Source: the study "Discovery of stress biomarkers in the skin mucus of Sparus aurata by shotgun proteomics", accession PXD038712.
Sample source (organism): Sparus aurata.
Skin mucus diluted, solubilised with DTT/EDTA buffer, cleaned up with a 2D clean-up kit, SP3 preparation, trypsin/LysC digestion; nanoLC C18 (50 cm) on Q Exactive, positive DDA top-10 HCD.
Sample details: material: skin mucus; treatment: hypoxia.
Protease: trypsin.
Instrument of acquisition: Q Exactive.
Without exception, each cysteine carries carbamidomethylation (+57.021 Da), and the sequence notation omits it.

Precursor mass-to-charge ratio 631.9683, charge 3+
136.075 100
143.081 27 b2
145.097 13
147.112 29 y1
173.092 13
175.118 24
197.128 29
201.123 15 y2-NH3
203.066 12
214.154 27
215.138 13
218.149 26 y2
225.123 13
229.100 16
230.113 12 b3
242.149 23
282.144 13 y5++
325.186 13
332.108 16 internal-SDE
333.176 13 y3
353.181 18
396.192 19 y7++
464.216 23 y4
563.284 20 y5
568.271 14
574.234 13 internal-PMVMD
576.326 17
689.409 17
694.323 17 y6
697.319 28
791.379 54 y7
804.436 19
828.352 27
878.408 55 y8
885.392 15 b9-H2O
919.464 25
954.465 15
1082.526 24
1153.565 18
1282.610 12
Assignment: AASDELSQTISPMVMDAK (99%)
Mods: none
Calculated monoisotopic mass: 1892.8860 Da
Precursor error: -1.5 ppm
Intensity explained: 41%
Bonds covered: 10 of 17
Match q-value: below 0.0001
From protein: Vinculin (VCL, A0A671YIS2)
Location: 785-802
Protein's organism: Sparus aurata
Residues whose order the peaks leave open: D4-I10